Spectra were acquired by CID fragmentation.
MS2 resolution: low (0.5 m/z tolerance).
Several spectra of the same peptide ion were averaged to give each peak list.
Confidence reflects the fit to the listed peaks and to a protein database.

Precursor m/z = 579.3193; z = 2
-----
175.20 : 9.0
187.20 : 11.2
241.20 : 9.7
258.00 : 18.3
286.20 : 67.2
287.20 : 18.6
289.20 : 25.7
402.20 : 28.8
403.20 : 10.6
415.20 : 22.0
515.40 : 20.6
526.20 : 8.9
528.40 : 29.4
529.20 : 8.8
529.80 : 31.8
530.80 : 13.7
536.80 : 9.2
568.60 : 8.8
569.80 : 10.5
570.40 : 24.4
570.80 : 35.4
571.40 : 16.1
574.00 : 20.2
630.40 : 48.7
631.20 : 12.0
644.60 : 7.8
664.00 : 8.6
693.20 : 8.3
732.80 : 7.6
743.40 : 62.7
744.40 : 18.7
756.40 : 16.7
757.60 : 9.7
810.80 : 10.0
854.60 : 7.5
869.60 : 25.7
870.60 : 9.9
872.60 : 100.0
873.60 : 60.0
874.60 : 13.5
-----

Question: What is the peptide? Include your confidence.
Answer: {"VWELDLLNR": "99%"}

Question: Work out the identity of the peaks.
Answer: 872.60 = y7, 286.20 = b2, 743.40 = y6, 873.60 = y7 13C, 630.40 = y5, 529.80 = y8^2+, 528.40 = b4, 402.20 = y3, 289.20 = y2, 869.60 = b7, 570.40 = p-18^2+, 415.20 = b3, 515.40 = y4, 744.40 = y6 13C, 756.40 = b6, 403.20 = y3 13C, 870.60 = b7 13C, 757.60 = b6 13C, 175.20 = y1, 854.60 = y7-18

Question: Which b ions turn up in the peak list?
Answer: b2, b3, b4, b6 and b7.

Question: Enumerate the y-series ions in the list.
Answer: y1, y2, y3, y4, y5, y6, y7 and y8.